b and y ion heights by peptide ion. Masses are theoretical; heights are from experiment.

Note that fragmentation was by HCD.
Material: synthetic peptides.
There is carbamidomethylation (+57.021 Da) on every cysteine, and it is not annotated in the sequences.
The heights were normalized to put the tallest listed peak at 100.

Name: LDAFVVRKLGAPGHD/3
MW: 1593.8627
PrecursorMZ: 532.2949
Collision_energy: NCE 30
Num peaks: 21
134.045 14 y1
229.118 53 b2
271.104 13 y2
300.155 18 b3
328.125 3 y3
333.664 1 y7 2+
425.178 32 y4
447.224 2 b4
465.282 3 b8 2+
475.762 5 y9 2+
496.215 3 y5
521.824 5 b9 2+
525.296 24 y10 2+
553.237 15 y6
574.830 49 y11 2+
648.365 51 y12 2+
666.321 3 y7
683.883 100 y13 2+
741.397 93 y14 2+
794.416 3 y8
929.557 4 b8

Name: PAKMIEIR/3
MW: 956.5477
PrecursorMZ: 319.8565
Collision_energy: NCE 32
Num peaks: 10
169.097 13 b2
175.119 90 y1
214.620 2 b4 2+
288.203 100 y2
297.192 18 b3
395.236 5 y6 2+
417.246 66 y3
428.233 14 b4
530.330 46 y4
661.370 70 y5

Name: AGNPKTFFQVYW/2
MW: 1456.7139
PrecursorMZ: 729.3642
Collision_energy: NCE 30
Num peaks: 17
129.066 3 b2
205.097 66 y1
243.109 14 b3
340.162 3 b4
368.160 100 y2
432.224 14 b8 2+
467.229 2 y3
468.257 3 b5
496.253 31 b9 2+
545.788 6 b10 2+
569.304 5 b6
716.373 14 b7
863.441 19 b8
991.500 37 b9
1090.568 31 b10
1215.620 1 y9
1253.631 6 b11

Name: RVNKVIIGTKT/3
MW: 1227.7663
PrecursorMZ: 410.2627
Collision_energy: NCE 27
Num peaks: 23
120.066 32 y1
248.160 18 y2
249.661 4 b4 2+
256.177 4 b2
260.160 3 y5 2+
299.195 70 b5 2+
316.703 5 y6 2+
349.208 8 y3
355.737 38 b6 2+
370.220 13 b3
406.230 64 y4
412.279 9 b7 2+
491.314 5 b9 2+
498.315 100 b4
519.314 82 y5
555.361 26 b10 2+
597.383 55 b5
632.398 75 y6
710.467 19 b6
731.466 6 y7
823.551 5 b7
880.573 4 b8
981.620 4 b9

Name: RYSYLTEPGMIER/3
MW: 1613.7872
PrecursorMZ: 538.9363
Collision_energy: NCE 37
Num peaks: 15
175.119 21 y1
304.162 7 y2
320.172 2 b2
351.684 28 y6 2+
407.204 10 b3
417.246 13 y3
548.286 12 y4
570.267 50 b4
605.308 56 y5
683.351 23 b5
702.360 100 y6
784.399 11 b6
831.403 6 y7
913.441 15 b7
932.451 5 y8

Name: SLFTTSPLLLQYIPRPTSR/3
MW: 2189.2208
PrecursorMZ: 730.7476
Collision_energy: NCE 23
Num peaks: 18
201.123 28 b2
348.192 18 b3
449.239 10 b4
495.280 1 y8 2+
550.287 3 b5
559.309 2 y9 2+
615.851 5 y10 2+
616.353 4 y5
637.319 7 b6
672.393 3 y11 2+
713.405 3 y6
728.935 2 y12 2+
777.462 100 y13 2+
820.978 72 y14 2+
847.456 2 b8
871.502 65 y15 2+
922.025 75 y16 2+
995.560 59 y17 2+

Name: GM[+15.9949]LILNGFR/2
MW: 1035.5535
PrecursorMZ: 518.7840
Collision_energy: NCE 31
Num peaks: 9
175.119 11 y1
205.064 80 b2
318.148 50 b3
379.209 11 y3
431.232 6 b4
493.252 29 y4
606.336 100 y5
719.420 71 y6
832.504 91 y7

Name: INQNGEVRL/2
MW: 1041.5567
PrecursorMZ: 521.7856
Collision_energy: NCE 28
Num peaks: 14
132.102 31 y1
228.134 37 b2
288.203 22 y2
356.193 12 b3
387.271 33 y3
408.222 14 y7 2+
456.238 5 b8 2+
465.244 27 y8 2+
470.236 5 b4
516.314 11 y4
573.336 55 y5
687.378 92 y6
815.437 100 y7
929.480 55 y8

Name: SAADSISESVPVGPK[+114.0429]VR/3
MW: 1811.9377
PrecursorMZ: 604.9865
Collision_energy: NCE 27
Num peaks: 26
159.076 19 b2
175.119 2 y1
230.114 4 b3
307.193 3 y4 2+
335.703 4 y5 2+
345.140 4 b4
432.173 3 b5
433.764 48 y7 2+
483.298 1 y8 2+
545.257 4 b6
613.378 9 y4
632.289 1 b7
634.852 3 y11 2+
670.399 30 y5
691.394 1 y12 2+
734.910 2 y13 2+
761.331 2 b8
769.468 7 y6
792.423 2 y14 2+
827.942 4 y15 2+
848.363 3 b9
866.521 100 y7
965.589 3 y8
1052.621 5 y9
1181.664 2 y10
1268.696 3 y11

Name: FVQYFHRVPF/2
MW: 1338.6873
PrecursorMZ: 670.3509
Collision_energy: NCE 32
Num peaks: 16
247.144 43 b2
263.139 100 y2
328.187 9 y5 2+
362.207 8 y3
375.203 56 b3
489.751 25 b7 2+
518.309 42 y4
539.285 26 b8 2+
547.283 20 y8 2+
655.367 71 y5
802.436 74 y6
965.499 99 y7
978.494 30 b7
1077.563 26 b8
1093.558 90 y8
1192.626 12 y9

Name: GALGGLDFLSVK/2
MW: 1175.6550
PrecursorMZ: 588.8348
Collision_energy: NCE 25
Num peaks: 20
129.066 4 b2
147.113 5 y1
242.150 18 b3
246.181 3 y2
299.171 10 b4
333.213 10 y3
356.193 5 b5
446.297 3 y4
468.263 1 y9 2+
469.277 4 b6
524.805 53 y10 2+
560.324 1 y11 2+
593.366 6 y5
708.393 24 y6
731.372 2 b8
821.477 11 y7
844.456 2 b9
878.498 36 y8
935.520 100 y9
1048.604 8 y10

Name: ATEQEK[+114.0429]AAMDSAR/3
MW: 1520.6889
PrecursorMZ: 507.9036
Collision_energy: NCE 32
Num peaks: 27
173.092 22 b2
175.119 11 y1
246.156 5 y2
290.131 4 y5 2+
302.135 2 b3
325.650 1 y6 2+
333.188 50 y3
361.169 1 y7 2+
401.190 3 b6 2+
430.193 7 b4
436.709 2 b7 2+
448.215 85 y4
482.237 13 y8 2+
537.748 6 b9 2+
546.759 3 y9 2+
559.236 9 b5
579.255 100 y5
610.788 1 y10 2+
650.293 96 y6
675.309 3 y11 2+
721.330 76 y7
725.833 2 y12 2+
801.374 5 b6
872.411 4 b7
943.448 4 b8
963.468 9 y8
1092.510 8 y9